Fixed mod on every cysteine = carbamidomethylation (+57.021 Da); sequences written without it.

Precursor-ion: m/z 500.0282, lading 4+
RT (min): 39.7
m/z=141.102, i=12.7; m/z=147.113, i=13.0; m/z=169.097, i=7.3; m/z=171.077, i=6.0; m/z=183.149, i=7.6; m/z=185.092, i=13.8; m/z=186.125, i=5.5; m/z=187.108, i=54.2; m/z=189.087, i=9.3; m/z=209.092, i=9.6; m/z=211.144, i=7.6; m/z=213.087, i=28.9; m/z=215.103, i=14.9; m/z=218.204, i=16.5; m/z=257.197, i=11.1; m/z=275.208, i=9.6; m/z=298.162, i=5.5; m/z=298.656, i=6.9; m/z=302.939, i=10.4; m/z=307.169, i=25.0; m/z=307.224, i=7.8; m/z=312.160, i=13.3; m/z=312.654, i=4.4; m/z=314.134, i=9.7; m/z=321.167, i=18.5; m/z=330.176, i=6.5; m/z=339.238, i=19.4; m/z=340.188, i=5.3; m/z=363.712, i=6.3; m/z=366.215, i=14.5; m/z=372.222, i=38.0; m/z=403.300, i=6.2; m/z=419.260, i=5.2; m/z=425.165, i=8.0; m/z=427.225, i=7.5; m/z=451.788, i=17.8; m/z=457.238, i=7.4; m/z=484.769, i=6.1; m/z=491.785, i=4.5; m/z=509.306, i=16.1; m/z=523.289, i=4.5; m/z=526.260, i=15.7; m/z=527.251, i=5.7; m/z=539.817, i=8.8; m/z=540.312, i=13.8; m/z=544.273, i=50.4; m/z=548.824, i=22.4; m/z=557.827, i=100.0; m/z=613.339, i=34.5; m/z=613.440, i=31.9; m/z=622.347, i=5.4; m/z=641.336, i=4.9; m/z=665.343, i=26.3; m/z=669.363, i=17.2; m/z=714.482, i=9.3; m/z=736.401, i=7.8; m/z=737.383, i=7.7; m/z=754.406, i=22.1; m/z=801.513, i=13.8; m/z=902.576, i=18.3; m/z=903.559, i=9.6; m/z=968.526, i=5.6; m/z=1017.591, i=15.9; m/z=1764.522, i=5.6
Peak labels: 147.113 (y1 +K) | 275.208 (y2 +K) | 403.300 (y3 +K) | 613.440 (y5 +PL) | 307.224 (y5++) | 714.482 (y6 +T) | 801.513 (y7 +S) | 902.576 (y8 +T) | 451.788 (y8++) | 1017.591 (y9 +D) | 509.306 (y9++) | 557.827 (y10++ +P) | 372.222 (y10+++) | 622.347 (y11++ +E) | 215.103 (b2 +DV) | 457.238 (b4 +KN) | 544.273 (b5 +S) | 641.336 (b6 +P) | 321.167 (b6++) | 754.406 (b7 +L) | 257.197 (y2-H2O) | 548.824 (y10-H2O++) | 613.339 (y11-H2O++) | 526.260 (b5-H2O) | 527.251 (b5-NH3) | 312.160 (b6-H2O++) | 312.654 (b6-NH3++) | 736.401 (b7-H2O) | 737.383 (b7-NH3) | 187.108 (a2) | 171.077 (internal TS-H2O) | 183.149 (internal PL-CO) | 185.092 (internal SP) | 189.087 (internal TS) | 211.144 (internal PL) | 213.087 (internal PD) | 314.134 (internal PDT) | 330.176 (internal KNS) | 339.238 (internal PLK) | 340.188 (internal PLE)
Peptide: DVKNSPLEPDTSTPLKKK
Probability correct: 0.99
Chemical formula: C87H149N23O30 | Mass error: -0.2 ppm | Bond coverage: 14 of 17 | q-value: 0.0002 | Source protein: Histone acetyltransferase KAT6A (KAT6A, Q92794) | Protein positions: 1132-1149 | Organism: Homo sapiens

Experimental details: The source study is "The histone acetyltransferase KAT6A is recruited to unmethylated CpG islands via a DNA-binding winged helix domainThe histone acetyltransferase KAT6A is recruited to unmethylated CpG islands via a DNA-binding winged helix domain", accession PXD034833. Sample: Homo sapiens. Affinity purification–mass spectrometry to identify interaction partners of the histone acetyltransferase KAT6A. FLAG-HA-tagged wild-type KAT6A, a winged helix WH1 KQ-AA DNA-binding mutant and a FLAG-HA-GFP control were stably expressed in HEK293 cells and immunoprecipitated, in biological triplicates. Sample details: strain: HEK293; material: cells; extract: FLAG immunoprecipitation. Cleavage enzyme: trypsin. MS instrument: Q Exactive HF | fragmentation: HCD.